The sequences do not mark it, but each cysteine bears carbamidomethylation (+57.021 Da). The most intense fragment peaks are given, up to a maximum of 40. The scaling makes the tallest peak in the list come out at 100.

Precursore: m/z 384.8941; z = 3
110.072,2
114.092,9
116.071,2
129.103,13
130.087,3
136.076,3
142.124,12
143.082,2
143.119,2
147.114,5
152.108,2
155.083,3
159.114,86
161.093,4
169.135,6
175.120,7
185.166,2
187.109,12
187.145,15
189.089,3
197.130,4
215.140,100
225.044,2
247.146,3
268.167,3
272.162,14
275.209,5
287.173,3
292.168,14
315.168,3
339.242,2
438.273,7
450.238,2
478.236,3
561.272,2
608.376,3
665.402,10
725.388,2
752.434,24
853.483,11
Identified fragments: y1 = 147.114, y2 = 275.209, y3 = 438.273, y5 = 608.376, y6 = 665.402, y7 = 752.434, y8 = 853.483, b2 = 187.109, y1-H2O = 129.103, y1-NH3 = 130.087, a2 = 159.114, internal-TS-CO = 161.093, internal-IT-CO = 187.145, internal-TS = 189.089, internal-IT-H2O = 197.130, internal-IT = 215.140, internal-YK = 292.168, internal-SGGI = 315.168, Y immonium = 136.076
Potential peptides:
  SVITSGGIYKK, 99%
Modified residues: none; Formula: C52H89N13O16; Calculated mass: 1151.6550 Da; Matched intensity: 80%; Protein match: Frizzled-10 (FZD10, Q9ULW2); Species: Homo sapiens; Observed mass: 1151.660 Da; Order not fixed by the main ion series: S1-V2, G7-I8

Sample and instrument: organism=Homo sapiens. Acquired with HCD fragmentation.